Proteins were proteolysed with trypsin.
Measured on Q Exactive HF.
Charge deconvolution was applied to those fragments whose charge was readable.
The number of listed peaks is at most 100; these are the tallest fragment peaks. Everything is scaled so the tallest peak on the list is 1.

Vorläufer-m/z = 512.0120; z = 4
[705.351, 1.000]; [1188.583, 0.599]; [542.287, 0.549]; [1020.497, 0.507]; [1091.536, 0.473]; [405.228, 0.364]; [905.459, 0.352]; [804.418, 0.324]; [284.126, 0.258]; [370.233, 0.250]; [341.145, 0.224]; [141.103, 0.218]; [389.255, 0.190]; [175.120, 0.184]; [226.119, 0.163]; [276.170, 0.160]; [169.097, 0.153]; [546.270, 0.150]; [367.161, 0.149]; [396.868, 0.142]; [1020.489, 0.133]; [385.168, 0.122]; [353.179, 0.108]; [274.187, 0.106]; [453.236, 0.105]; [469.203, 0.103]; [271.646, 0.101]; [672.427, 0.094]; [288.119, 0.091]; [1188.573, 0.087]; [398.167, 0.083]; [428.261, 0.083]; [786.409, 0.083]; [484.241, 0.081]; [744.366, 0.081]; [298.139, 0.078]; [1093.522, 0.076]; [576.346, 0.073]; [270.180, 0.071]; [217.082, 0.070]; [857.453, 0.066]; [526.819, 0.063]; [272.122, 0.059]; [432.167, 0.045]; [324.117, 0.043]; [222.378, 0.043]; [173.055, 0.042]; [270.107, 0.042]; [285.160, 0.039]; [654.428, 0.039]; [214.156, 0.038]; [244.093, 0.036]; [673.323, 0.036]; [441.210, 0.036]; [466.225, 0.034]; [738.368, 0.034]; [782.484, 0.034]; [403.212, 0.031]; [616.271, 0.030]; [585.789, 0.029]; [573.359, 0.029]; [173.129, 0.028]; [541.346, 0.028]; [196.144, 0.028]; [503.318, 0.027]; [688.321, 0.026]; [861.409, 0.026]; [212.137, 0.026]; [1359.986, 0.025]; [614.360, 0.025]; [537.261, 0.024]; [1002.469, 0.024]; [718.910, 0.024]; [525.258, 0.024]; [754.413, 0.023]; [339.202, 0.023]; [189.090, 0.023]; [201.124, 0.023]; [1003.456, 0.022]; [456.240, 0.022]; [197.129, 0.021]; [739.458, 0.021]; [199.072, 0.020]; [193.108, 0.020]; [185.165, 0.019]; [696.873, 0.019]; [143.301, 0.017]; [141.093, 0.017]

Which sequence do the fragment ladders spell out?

The 4+ precursor at m/z 512.0120 corresponds to a neutral mass of 2044.019 Da.

With water plus a proton (19.018) as the starting point, the y ladder from the C-terminus reads:
y1 175.120: +156.102 = R
y2 274.187: +99.067 = V
y3 405.228: +131.041 = M
y4 542.287: +137.059 = H
y5 705.351: +163.064 = Y
y6 804.418: +99.067 = V
y7 905.459: +101.041 = T
y8 1020.497: +115.038 = D
y9 1091.536: +71.039 = A
y10 1188.583: +97.047 = P
Subtract the last y ion from the whole peptide (MH+): 856.44 = residues not identified by this step

b series, reading in from the N-terminus, initial value a proton (1.007):
b2 276.170: +275.163 = a gap consistent with F + K
b3 389.255: +113.085 = L/I
b5 614.360: +225.105 = a gap consistent with P + Q
b7 786.409: +172.049 = a gap consistent with D + G
b8 857.453: +71.044 = A

Sequence with mass gaps: [gap 275.163]L[gap 225.105][gap 172.049]APADTVYHMVR. L = Leu or Ile.

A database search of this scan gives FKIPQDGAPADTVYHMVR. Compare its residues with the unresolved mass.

275.163 = FK (calculated 275.163)
225.105 = PQ (calculated 225.111)
172.049 = DG (calculated 172.048)
Calculated mass 2044.020 Da; observed 2044.019 Da.

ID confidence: very strong, 99%
What each peak is: 141.103 is internal-AP-CO | 169.097 is internal-AP | 173.055 is internal-DG | 173.129 is internal-TV-CO | 175.120 is y1 | 199.072 is internal-DT-H2O | 201.124 is internal-TV | 217.082 is internal-DT | 226.119 is internal-PQ | 244.093 is internal-QD | 270.107 is internal-ADT-H2O | 271.646 is y4^2 | 274.187 is y2 | 276.170 is b2 | 284.126 is internal-PAD | 288.119 is internal-ADT | 339.202 is internal-IPQ | 341.145 is internal-PQD | 353.179 is y5^2 | 389.255 is b3 | 396.868 is y10^3 | 398.167 is internal-PQDG | 405.228 is y3 | 453.236 is y7^2 | 469.203 is internal-PQDGA | 484.241 is internal-PADTV | 525.258 is y4-NH3 | 537.261 is y9-H2O^2 | 542.287 is y4 | 546.270 is y9^2 | 585.789 is y10-H2O^2 | 614.360 is b5 | 688.321 is y5-NH3 | 705.351 is y5 | 786.409 is b7 | 804.418 is y6 | 857.453 is b8 | 905.459 is y7 | 1003.456 is y8-NH3 | 1020.497 is y8 | 1091.536 is y9 | 1188.583 is y10